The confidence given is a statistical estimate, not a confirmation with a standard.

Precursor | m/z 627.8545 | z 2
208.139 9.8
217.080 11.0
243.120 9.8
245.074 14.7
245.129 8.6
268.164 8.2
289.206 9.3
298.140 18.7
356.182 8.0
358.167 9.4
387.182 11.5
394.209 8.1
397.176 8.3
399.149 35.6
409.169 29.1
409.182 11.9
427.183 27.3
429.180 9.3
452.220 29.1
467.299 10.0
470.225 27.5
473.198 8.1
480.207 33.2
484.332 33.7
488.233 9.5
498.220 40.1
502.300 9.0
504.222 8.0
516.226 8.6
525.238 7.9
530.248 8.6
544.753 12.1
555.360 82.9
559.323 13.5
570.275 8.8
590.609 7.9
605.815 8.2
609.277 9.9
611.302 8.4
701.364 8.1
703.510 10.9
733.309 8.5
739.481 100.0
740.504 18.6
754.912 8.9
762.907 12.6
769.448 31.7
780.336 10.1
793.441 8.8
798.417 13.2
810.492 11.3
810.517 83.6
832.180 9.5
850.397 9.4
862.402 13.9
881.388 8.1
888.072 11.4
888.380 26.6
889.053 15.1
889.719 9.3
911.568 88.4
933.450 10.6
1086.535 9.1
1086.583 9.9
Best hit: EDVTALAAPVLR
Estimated confidence: secure
Mods: none | Formula: C55H95N15O18 | Calculated mass: 1253.6980 Da | Cleavages seen: 6 of 11 | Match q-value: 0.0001 | Protein: AAA-family ATPase (CCNA_02917, A0A0H3CBU4) | Taxon: Caulobacter vibrioides | Neutral mass: 1253.694 Da | Stretches of unproven order: E1-D2, L6-A7, P9-R12
Peak labels:
217.08  a2
245.07  b2
268.16  internal-APV
427.18  b4-H2O
467.30  y4-NH3
484.33  y4
488.23  a5
498.22  b5-H2O
516.23  b5
555.36  y5
611.30  b6-H2O
739.48  y7
810.52  y8
911.57  y9

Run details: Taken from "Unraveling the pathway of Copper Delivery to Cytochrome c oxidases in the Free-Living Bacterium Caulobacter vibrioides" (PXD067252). The sample under study is from Caulobacter vibrioides NA1000. The sample: strain: NA1000; material: whole cells. Digested with trypsin. The instrument was timsTOF Pro.